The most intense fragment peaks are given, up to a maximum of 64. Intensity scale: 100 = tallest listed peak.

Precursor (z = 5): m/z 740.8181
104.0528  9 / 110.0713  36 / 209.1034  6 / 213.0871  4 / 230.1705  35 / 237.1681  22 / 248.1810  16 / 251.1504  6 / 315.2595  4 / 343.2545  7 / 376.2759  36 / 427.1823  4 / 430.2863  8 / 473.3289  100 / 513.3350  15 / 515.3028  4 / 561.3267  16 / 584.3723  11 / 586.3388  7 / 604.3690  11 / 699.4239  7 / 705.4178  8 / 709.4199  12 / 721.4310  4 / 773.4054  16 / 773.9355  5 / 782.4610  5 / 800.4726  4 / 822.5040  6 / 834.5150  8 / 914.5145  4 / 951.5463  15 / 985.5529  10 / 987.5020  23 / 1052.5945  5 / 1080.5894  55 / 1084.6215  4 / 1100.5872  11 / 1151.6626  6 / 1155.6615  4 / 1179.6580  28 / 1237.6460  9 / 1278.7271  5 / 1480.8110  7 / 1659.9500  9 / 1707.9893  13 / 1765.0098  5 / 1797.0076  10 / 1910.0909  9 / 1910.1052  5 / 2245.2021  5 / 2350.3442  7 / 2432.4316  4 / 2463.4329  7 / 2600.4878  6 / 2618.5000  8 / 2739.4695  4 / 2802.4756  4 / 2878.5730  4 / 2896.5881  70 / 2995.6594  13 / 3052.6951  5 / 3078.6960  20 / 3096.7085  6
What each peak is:
m/z 376.28: y1
m/z 473.33: y2
m/z 237.17: y2^2
m/z 604.37: y3
m/z 705.42: y4
m/z 2350.34: y15
m/z 2463.43: y16
m/z 2600.49: y17
m/z 343.25: b1
m/z 430.29: b2
m/z 561.33: b3
m/z 773.41: b5
m/z 987.50: b7
m/z 1100.59: b8
m/z 1237.65: b9
m/z 1707.99: b11
m/z 1765.01: b12
m/z 2432.43: b16
m/z 2618.50: b18
m/z 2896.59: b20
m/z 2995.66: b21
m/z 3096.71: b22
m/z 2878.57: b20-H2O
m/z 3078.70: b22-H2O
m/z 315.26: a1
m/z 213.09: internal PD
m/z 251.15: internal LH
m/z 427.18: internal PDVD
m/z 104.05: immonium M
m/z 110.07: immonium H
m/z 230.17: cleaved tag
Top hit: [TMT6plex]-ISMPDVDLHLK[TMT6plex]GPNVK[TMT6plex]GEYDVTMPK[TMT6plex] 0.99
Modifications: a TMT 6/10/11-plex tag on the N-terminus, a TMT 6/10/11-plex tag on K11, a TMT 6/10/11-plex tag on K16 and a TMT 6/10/11-plex tag on K25
Molecular formula: C155[13C]16H279N35[15N]4O46S2
Calculated monoisotopic mass: 3699.0551 Da
Error: -0.3 ppm
Explained intensity: 64%
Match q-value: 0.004
Source protein: Neuroblast differentiation-associated protein AHNAK (AHNAK, Q09666)
Precursor neutral mass: 3699.054 Da

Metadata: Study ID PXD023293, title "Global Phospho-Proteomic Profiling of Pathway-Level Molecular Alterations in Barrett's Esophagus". The sample was sourced from Homo sapiens. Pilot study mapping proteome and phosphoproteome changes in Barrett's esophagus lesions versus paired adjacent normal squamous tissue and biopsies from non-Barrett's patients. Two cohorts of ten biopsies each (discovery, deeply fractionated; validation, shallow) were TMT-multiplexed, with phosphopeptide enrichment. Recorded for this sample: material: esophageal biopsy; multiplexed: Barrett's esophagus, paired adjacent normal and non-Barrett's control biopsies. Protease: trypsin. Mass spectrometer: Q Exactive HF-X. These are deconvoluted peaks, so an ion of higher charge, the precursor included, can appear at its 1+ m/z.